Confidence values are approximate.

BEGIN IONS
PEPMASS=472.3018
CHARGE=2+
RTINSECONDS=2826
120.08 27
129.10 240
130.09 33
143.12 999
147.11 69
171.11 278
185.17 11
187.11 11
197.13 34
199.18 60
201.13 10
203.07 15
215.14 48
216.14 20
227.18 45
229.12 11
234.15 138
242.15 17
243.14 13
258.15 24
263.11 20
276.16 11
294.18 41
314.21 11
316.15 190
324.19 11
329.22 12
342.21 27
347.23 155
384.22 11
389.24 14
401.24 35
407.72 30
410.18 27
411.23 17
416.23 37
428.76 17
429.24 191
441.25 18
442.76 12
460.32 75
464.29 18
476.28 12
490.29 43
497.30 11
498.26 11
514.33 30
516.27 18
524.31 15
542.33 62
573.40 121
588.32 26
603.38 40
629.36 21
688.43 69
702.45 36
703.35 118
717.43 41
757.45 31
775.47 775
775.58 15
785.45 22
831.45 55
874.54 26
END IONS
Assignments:
y1-H2O	129.10
y2	234.15
y1	147.11
a2	199.18
b2	227.18
y6	717.43
y1-NH3	130.09
y2-H2O	216.14
y4	476.28
Hits:
1) LLLQIESK (prob. 0.85)
Calculated mass: 942.5750 Da
Mass error: +14.9 ppm
Intensity explained: 14%
Cleavages seen: 4 of 7
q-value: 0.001
Residues whose order the peaks leave open: L3-Q4, I5-E6
Another precursor seems to contribute: AVSDLLLSK/2 at m/z 473.29, with b2 171.11, b3 258.15, y3 347.23, y4 460.32, y5 573.40, y6 688.43, y7 775.47, y8 874.54

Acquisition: Experimental condition: material: bacterial cells; medium: meat simulation medium; time: exponential growth phase. The digesting enzyme was trypsin. Fragmentation by HCD; spectra measured on Q Exactive HF-X.